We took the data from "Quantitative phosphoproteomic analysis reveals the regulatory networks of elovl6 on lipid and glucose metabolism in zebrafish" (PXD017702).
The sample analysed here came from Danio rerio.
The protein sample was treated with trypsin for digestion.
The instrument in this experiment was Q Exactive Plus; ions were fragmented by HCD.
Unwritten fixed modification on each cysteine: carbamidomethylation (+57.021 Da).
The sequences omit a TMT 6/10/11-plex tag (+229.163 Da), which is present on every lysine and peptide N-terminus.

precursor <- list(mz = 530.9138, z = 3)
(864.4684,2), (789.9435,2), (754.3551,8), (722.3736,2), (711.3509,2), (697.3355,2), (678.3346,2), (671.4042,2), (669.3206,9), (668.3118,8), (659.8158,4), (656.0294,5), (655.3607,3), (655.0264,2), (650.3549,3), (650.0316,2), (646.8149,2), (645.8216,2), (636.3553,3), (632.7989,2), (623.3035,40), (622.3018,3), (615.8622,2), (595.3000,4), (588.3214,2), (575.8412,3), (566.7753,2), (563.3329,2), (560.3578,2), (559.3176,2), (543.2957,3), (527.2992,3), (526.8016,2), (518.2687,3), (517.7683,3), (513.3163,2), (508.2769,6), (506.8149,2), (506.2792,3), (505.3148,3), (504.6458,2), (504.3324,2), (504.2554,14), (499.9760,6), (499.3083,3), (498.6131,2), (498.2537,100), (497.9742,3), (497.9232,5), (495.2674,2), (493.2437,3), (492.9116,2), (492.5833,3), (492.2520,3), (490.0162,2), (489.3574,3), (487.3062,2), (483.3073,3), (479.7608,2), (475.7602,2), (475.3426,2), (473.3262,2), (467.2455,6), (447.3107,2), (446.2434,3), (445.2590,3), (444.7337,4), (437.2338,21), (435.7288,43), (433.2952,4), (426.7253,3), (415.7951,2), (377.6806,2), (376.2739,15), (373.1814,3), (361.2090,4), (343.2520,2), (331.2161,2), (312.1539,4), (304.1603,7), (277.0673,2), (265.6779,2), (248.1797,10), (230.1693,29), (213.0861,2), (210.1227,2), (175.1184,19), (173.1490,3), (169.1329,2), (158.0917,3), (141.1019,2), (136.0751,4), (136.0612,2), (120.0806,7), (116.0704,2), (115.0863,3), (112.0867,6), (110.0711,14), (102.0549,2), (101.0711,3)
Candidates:
  MFDVGGQRS(+79.97)ER, probability 99%
Chemical formula: C60[13C]4H105N19[15N]O23PS | Calculated mass: 1589.7224 Da | Explained intensity: 50% | Cleavages seen: 6 of 10
Labelled peaks:
101.0711  imm Q
102.0549  imm E
112.0867  imm R-NH3
120.0806  imm F
158.0917  y1-NH3
175.1184  y1
230.1693  whole tag
304.1603  y2
361.2090  b1
373.1814  y3-H3PO4
435.7288  y8-H3PO4++
493.2437  y9-H3PO4++
498.2537  prec-H3PO4+++
508.2769  b2
566.7753  y10-H3PO4++
623.3035  b3
659.8158  b10-H3PO4++
722.3736  b4